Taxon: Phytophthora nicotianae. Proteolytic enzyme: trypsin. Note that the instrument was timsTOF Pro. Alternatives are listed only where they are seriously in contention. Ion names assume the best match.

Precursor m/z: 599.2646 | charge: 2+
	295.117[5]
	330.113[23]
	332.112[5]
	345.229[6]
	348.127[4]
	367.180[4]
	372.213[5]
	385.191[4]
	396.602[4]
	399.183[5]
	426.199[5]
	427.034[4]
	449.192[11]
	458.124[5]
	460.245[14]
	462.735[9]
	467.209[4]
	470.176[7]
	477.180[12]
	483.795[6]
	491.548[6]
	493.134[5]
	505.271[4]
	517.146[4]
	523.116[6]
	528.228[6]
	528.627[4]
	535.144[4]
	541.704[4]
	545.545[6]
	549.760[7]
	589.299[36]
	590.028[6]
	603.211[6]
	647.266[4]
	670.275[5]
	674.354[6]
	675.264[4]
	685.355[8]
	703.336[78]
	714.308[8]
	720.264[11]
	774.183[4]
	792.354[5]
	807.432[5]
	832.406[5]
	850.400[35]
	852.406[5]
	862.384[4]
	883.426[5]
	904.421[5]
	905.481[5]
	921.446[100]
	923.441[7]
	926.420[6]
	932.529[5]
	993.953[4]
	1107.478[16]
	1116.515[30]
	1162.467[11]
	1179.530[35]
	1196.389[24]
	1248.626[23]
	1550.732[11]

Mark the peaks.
[(345.229, "y(3) +AVR"), (460.245, "y(4) +D"), (589.299, "y(5) +E"), (703.336, "y(6) +N"), (850.400, "y(7) +F"), (921.446, "y(8) +A"), (348.127, "b(3) +EM[+15.9949]A"), (832.406, "y(7)-H2O"), (904.421, "y(8)-NH3"), (330.113, "b(3)-H2O"), (477.180, "b(4)-H2O"), (720.264, "b(6)-H2O")]

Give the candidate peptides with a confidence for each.
EM[+15.9949]AFNEDAVR
How sure: high

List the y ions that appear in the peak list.
y3, y4, y5, y6, y7 and y8.

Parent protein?
Twitchin (AM587_10015214, A0A0W8D3X8), residues 3911 to 3920; number of other genes with the same peptide: 4.

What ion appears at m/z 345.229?
The peak at m/z 345.229 belongs to y(3), i.e. the last 3 residues (AVR), charge 1+.

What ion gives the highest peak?
You are looking at y(8) at m/z 921.446, which corresponds to the last 8 residues (AFNEDAVR), charge 1+.